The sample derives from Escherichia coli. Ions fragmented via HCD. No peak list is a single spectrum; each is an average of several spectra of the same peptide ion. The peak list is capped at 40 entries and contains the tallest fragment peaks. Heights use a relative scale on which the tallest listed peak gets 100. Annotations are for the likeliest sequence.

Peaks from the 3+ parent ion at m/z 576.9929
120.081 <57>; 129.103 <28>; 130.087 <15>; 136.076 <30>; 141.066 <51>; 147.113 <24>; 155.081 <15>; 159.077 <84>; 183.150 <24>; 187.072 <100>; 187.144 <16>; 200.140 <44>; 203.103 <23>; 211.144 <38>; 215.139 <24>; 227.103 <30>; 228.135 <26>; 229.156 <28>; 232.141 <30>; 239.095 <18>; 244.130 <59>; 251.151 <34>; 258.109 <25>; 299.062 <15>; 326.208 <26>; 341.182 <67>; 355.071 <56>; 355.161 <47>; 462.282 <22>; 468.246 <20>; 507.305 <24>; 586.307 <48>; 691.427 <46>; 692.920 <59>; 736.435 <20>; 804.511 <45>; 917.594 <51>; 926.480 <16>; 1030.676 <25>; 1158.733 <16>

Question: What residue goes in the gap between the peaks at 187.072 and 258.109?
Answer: The residue mass of alanine (A) is 71.037, which matches the gap of 71.037.

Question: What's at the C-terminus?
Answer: Lysine (K)

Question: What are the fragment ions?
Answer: 147.11 (y1 +K), 507.31 (y4 +FGR), 691.43 (y6 +LA), 804.51 (y7 +L), 917.59 (y8 +L), 1030.68 (y9 +I), 1158.73 (y10 +Q), 692.92 (y12++ +PE), 736.44 (y13++ +S), 187.07 (b2 +GE), 258.11 (b3 +A), 129.10 (y1-H2O), 130.09 (y1-NH3), 159.08 (a2), 227.10 (internal PE), 355.16 (internal PEQ), 468.25 (internal PEQI), 120.08 (Imm-F)

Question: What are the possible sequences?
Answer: {"GEASPEQILLLAFGRK": 0.99}

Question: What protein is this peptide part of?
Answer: DNA helicase IV (helD, P15038), residues 237 to 252.

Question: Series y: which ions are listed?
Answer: y1, y4, y6, y7, y8, y9, y10, y12 and y13.

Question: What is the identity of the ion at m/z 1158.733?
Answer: The ion y10 accounts for m/z 1158.733: the last 10 residues (QILLLAFGRK), charge 1+.

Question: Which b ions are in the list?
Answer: b2 and b3.